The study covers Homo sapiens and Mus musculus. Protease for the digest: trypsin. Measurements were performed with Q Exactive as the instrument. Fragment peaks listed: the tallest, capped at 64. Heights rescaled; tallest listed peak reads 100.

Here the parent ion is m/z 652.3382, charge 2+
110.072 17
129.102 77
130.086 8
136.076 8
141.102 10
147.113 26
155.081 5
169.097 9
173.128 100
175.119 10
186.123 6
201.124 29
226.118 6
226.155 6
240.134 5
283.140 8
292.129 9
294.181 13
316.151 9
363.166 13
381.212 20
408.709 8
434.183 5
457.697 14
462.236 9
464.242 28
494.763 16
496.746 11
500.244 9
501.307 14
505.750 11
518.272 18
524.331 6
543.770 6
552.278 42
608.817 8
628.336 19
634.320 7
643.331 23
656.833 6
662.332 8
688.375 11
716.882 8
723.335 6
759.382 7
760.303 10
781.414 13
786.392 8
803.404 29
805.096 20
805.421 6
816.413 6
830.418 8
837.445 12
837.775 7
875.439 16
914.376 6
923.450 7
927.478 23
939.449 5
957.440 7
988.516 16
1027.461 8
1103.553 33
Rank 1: SIDGKDAVHSFK (0.50) or SLDGKDAVHSFK (0.50)
Measured neutral mass: 1302.662 Da
Fragment assignments (top candidate): 147.11 = y1 | 294.18 = y2 | 381.21 = y3 | 518.27 = y4 | 688.38 = y6 | 803.40 = y7 | 988.52 = y9 | 494.76 = y9 2+ | 1103.55 = y10 | 552.28 = y10 2+ | 608.82 = y11 2+ | 201.12 = b2 | 316.15 = b3 | 786.39 = b8 | 923.45 = b9 | 462.24 = b9 2+ | 505.75 = b10 2+ | 129.10 = y1-H2O | 130.09 = y1-NH3 | 543.77 = y10-NH3 2+ | 496.75 = b10-H2O 2+ | 173.13 = a2 | 643.33 = precursor-H2O 2+ | 186.12 = int GK | 110.07 = imm(H)